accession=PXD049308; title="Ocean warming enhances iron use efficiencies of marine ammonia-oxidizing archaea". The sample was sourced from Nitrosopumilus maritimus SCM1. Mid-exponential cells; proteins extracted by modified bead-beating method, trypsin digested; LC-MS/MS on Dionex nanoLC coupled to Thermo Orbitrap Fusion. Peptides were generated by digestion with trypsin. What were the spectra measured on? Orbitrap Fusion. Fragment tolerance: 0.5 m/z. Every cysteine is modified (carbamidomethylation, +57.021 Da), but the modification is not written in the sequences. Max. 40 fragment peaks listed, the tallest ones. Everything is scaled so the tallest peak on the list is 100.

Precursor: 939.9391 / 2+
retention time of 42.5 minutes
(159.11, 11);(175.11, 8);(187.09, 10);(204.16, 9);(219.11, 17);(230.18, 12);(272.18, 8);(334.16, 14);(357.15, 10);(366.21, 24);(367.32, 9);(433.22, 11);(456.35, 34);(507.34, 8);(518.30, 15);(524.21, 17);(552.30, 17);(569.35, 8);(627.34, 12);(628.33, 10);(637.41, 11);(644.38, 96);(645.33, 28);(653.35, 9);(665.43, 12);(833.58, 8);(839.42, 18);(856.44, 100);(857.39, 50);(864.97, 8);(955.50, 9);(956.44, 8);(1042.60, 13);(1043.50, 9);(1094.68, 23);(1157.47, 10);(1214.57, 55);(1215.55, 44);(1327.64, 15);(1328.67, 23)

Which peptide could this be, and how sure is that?
FAFWLGDSVPDPNNDGK (0.99)

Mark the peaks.
imm W (159.11), y2-NH3 (187.09), y2 (204.16), b2 (219.11), b3 (366.21), y4 (433.22), a4 (524.21), b4 (552.30), y6-NH3 (627.34), a5 (637.41), y6 (644.38), y6 isotope (645.33), b5 (665.43), y8-NH3 (839.42), y8 (856.44), y8 isotope (857.39), y9 (955.50), y10 (1042.60), y10 isotope (1043.50), y11 (1157.47), y12 (1214.57), y12 isotope (1215.55), y13 (1327.64)

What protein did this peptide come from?
Zinc-ribbon domain-containing protein (Nmar_0211, A9A2X9), residues 31 to 47.

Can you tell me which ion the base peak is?
The ion observed at m/z 856.44 is y8. It represents the last 8 residues (PDPNNDGK), charge 1+.

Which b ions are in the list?
b2, b3, b4 and b5.

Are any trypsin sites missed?
No.